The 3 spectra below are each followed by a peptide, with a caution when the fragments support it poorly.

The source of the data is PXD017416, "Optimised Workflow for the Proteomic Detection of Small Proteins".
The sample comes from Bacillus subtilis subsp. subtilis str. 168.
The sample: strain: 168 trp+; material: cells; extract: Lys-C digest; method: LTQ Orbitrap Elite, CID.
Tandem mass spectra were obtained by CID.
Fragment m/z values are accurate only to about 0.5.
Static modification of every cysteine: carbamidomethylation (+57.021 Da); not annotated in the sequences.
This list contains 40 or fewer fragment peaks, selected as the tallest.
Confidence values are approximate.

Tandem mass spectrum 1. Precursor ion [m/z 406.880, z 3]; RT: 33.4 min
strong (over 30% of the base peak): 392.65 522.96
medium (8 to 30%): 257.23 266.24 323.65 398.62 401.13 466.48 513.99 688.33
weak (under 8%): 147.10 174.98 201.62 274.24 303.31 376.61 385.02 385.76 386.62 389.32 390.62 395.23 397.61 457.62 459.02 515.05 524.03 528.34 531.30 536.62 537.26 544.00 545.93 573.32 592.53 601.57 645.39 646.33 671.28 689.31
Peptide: (+43.01)-MIREDEVRK
Confidence in the match: 0.90
Ions assigned: 174.98 b_1, 257.23 y_4-18^2, 266.24 y_4^2, 303.31 y_2, 323.65 y_5^2, 401.13 parent-18^3, 466.48 y_7^2, 513.99 y_8-18^2, 522.96 y_8^2, 531.30 y_4, 573.32 b_4, 646.33 y_5, 688.33 b_5, 689.31 b_5 iso1

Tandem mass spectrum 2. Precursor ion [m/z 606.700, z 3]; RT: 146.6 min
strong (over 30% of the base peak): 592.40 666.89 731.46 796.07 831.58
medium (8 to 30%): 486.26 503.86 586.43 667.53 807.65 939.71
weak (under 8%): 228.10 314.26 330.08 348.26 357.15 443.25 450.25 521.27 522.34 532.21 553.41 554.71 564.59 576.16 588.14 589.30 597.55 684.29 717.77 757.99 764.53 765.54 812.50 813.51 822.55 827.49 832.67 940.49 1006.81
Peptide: (+43.01)-LAEELNVPLLGRIPLK
Confidence in the match: 0.85
Ions assigned: 228.10 b_2, 486.26 b_4, 503.86 y_9^2, 553.41 y_10^2, 666.89 y_12^2, 731.46 y_13^2 or b_13^2, 796.07 y_14^2, 812.50 b_7, 831.58 y_15^2, 1006.81 y_9

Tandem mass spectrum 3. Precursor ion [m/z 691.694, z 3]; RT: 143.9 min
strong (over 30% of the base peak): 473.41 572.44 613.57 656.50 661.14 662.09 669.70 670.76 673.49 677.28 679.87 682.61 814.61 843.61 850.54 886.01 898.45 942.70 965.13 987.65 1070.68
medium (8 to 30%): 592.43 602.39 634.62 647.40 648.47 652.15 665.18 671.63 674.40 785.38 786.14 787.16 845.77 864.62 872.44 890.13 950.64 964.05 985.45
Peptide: (+43.01)-TGTAEQMQIQQEIVNVLK
Confidence in the match: 0.75
Ions assigned: 473.41 y_4, 572.44 y_5, 592.43 y_10^2, 656.50 y_11^2, 786.14 y_13^2, 814.61 y_7, 850.54 y_14^2, 872.44 b_8-18, 886.01 y_15^2, 942.70 y_8, 964.05 b_17^2, 965.13 y_17^2, 1070.68 y_9